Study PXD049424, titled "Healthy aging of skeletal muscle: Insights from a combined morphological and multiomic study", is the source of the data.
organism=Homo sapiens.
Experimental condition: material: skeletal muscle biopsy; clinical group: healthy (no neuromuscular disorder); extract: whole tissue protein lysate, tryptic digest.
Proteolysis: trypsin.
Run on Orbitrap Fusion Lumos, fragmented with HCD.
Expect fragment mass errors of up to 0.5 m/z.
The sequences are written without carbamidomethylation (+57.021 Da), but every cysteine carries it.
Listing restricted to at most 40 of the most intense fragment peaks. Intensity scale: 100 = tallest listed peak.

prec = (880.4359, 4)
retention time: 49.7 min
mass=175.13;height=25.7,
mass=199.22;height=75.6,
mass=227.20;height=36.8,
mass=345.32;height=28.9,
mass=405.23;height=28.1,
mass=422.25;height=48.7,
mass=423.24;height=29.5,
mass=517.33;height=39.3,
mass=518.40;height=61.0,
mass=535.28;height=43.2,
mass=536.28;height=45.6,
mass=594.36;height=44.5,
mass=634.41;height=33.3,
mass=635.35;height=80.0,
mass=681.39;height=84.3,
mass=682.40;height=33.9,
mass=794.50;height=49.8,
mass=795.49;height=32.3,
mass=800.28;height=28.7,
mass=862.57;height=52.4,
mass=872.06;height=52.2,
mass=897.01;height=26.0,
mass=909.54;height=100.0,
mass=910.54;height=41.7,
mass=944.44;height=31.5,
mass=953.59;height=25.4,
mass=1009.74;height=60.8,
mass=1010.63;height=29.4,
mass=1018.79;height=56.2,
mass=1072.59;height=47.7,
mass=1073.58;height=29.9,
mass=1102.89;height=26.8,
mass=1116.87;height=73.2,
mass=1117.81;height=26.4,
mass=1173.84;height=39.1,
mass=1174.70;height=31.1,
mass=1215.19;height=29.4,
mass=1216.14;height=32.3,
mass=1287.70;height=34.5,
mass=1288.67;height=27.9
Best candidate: ILTDTQSSKPSPTQHPVSMPVGGTYDLSGDFQK, fairly high
Precursor mass error: +3.1 ppm
Explained intensity: 56%
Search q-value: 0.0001
Protein: Xin actin-binding repeat-containing protein 2 (XIRP2, A4UGR9)
Location: 1977-2009
Neutral mass: 3517.714 Da
Stretches of unproven order: T3-P10, S11-M19, P20-V21, G29-D30, F31-K33
Fragment assignments: 422.25 -> y3 | 594.36 -> y5 | 681.39 -> y6 | 794.50 -> y7 | 909.54 -> y8 | 1072.59 -> y9 | 1287.70 -> y12 | 227.20 -> b2 | 536.28 -> b10 2+ | 1018.79 -> b19 2+ | 1116.87 -> b21 2+ | 1173.84 -> b23 2+ | 405.23 -> y3-NH3 | 1215.19 -> b24-H2O 2+ | 199.22 -> a2 | 682.40 -> y6 M+1 | 795.49 -> y7 M+1 | 910.54 -> y8 M+1 | 1073.58 -> y9 M+1 | 1288.67 -> y12 M+1